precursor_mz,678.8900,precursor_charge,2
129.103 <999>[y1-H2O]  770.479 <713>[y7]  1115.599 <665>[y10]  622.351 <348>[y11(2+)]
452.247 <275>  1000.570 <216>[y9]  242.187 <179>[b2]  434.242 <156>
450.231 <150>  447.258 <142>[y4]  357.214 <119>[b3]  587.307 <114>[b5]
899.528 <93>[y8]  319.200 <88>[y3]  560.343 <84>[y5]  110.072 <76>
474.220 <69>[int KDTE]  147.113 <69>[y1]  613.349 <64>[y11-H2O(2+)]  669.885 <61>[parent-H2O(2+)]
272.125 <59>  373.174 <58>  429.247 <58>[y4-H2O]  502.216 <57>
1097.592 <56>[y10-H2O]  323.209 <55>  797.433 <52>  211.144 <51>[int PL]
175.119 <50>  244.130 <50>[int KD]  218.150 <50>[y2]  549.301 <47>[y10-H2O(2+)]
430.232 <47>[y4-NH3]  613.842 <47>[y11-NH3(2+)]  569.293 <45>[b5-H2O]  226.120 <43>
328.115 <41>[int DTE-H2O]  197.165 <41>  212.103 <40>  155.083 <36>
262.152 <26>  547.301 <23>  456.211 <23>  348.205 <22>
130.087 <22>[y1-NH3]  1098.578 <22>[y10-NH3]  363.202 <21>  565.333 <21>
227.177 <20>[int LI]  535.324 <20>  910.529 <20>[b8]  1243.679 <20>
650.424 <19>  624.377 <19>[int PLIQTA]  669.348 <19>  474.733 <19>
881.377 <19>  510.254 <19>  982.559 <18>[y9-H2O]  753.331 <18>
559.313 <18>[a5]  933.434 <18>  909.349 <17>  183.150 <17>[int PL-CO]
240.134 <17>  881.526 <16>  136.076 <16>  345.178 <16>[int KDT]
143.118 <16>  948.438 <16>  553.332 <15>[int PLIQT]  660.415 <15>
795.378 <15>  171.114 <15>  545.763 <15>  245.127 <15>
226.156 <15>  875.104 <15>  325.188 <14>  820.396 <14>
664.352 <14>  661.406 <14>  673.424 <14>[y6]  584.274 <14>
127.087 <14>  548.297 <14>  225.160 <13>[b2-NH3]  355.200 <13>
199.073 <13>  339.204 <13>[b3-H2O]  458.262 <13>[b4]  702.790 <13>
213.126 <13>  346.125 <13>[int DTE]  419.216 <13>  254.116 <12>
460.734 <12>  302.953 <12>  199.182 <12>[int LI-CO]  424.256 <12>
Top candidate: IKDTEPLIQTAK
Conf.: 90%
Modifications: none
Formula: C60H105N15O20
Monoisotopic mass: 1355.7660 Da
Intensity explained: 72%
Source protein: T-complex protein 1 subunit epsilon (CCT5, P48643)
Protein positions: 159-170
Measured neutral mass: 1355.765 Da
Order taken from the database: none

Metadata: The sample was prepared from Homo sapiens. Fragmentation technique: HCD.